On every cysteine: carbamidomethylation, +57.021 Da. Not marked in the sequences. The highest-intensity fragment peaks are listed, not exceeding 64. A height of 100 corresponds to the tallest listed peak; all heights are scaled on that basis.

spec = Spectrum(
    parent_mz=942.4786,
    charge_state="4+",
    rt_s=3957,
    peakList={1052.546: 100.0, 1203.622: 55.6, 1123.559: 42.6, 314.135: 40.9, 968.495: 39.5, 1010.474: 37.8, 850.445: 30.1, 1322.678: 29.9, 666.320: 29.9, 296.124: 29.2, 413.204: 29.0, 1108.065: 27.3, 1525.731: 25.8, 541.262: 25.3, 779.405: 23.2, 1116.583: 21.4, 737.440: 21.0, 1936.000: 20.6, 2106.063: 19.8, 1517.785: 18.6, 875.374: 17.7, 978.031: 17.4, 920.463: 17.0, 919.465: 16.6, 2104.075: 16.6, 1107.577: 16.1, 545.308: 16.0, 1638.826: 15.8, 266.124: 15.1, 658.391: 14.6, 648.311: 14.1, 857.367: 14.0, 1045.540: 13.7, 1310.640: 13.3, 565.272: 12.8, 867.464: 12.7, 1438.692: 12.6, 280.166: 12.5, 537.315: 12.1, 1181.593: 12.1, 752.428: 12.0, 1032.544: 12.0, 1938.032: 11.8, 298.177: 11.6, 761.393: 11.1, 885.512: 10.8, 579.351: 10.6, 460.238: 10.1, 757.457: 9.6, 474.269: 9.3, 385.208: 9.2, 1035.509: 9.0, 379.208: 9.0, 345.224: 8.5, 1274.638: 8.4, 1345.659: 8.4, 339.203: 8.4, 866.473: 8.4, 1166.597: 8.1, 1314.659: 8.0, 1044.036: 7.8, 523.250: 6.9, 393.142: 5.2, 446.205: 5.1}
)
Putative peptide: GHALGETLACLPSEVQPAPSLLSQEEWESLFSRK (0.99)
Modified residues: only the fixed ones
Matched intensity: 68%
Cleavages seen: 20 of 33
From protein: Fatty acid synthase (Fasn, P19096)
Location: 1345-1378
Observed mass: 3765.885 Da
Stretches of unproven order: G1-A3, G5-E6, P12-V15, P17-A18, P19-L21, S29-L30, F31-K34
Peak assignments:
ion	m/z
b3	266.124
int(LPS-H2O)	280.166
int(PSE-H2O)	296.124
int(LPS)	298.177
int(PSE)	314.135
b4	379.208
int(PSEV)	413.204
int(TLAC)	446.205
y4	537.315
int(PSEVQ)	541.262
b6	565.272
int(PAPSLL)	579.351
b7-H2O	648.311
b7	666.320
y6	737.440
b8-H2O	761.393
b8	779.405
b9	850.445
y7	866.473
y16++	968.495
b10	1010.474
y8-NH3	1035.509
y18-NH3++	1044.036
y8	1052.546
y19-H2O++	1107.577
y19-NH3++	1108.065
y19++	1116.583
b11	1123.559
y9	1181.593
y10	1310.640
y23++	1322.678
y11	1438.692
y12	1525.731
y13	1638.826
y16	1936.000
y18	2104.075

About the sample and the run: Sample from Mus musculus. Sample conditions: strain: GAN-KP gastric cancer cells; material: extracellular vesicles from conditioned medium. Proteins were digested with trypsin. The peptides were measured on Q Exactive.